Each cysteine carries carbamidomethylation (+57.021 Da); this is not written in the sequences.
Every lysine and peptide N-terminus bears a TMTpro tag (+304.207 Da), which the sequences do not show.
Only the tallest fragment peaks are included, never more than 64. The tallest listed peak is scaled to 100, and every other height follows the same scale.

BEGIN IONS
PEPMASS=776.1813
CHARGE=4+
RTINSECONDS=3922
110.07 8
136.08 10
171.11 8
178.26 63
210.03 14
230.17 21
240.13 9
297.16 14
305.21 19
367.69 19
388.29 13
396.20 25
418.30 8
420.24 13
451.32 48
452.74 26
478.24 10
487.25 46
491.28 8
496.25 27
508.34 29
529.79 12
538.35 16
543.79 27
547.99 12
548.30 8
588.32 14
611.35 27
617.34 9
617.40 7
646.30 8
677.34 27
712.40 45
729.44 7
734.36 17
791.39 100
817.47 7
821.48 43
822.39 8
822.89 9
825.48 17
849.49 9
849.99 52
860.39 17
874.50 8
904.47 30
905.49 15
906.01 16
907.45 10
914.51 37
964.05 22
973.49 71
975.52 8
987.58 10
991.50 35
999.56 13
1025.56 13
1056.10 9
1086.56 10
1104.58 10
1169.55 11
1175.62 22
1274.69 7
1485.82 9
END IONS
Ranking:
1. DAGEGGLSLAVEGPSKAEITCK | almost certain
Mods: only the fixed ones; Chemical formula: C115[13C]21H228N28[15N]6O44S; Monoisotopic mass: 3100.6896 Da; Precursor mass error: +2.1 ppm; Intensity explained: 56%; Bond coverage: 19 of 21; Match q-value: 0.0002; From protein: Filamin-C (Flnc, Q8VHX6); Protein positions: 1887-1908; Protein's organism: Mus musculus; Precursor neutral mass: 3100.696 Da; Order taken from the database: P14-S15, A17-E18
Interpreted peaks: [(171.11, "internal GL"), (305.21, "whole tag"), (420.24, "b1"), (451.32, "y1"), (491.28, "b2"), (547.99, "y9(3+)"), (548.30, "b3"), (611.35, "y2"), (617.40, "internal PSK"), (677.34, "b4"), (712.40, "y3"), (729.44, "y7(2+)"), (734.36, "b5"), (791.39, "b6"), (817.47, "internal PSKAE"), (821.48, "y9(2+)"), (825.48, "y4"), (849.99, "y10(2+)"), (904.47, "b7"), (914.51, "y11(2+)"), (964.05, "y12(2+)"), (973.49, "b8-18"), (991.50, "b8"), (999.56, "y13(2+)"), (1025.56, "y6"), (1056.10, "y14(2+)"), (1104.58, "b9"), (1175.62, "b10"), (1274.69, "b11")]

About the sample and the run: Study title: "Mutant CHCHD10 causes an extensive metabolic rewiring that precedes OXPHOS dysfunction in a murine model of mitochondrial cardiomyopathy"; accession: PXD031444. The specimen is from Mus musculus. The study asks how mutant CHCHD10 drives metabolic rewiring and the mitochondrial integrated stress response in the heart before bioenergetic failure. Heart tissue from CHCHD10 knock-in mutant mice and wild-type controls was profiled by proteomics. Recorded for this sample: material: heart. The peptides come from proteins digested with trypsin. Note that the data were acquired on Orbitrap Fusion Lumos with HCD fragmentation.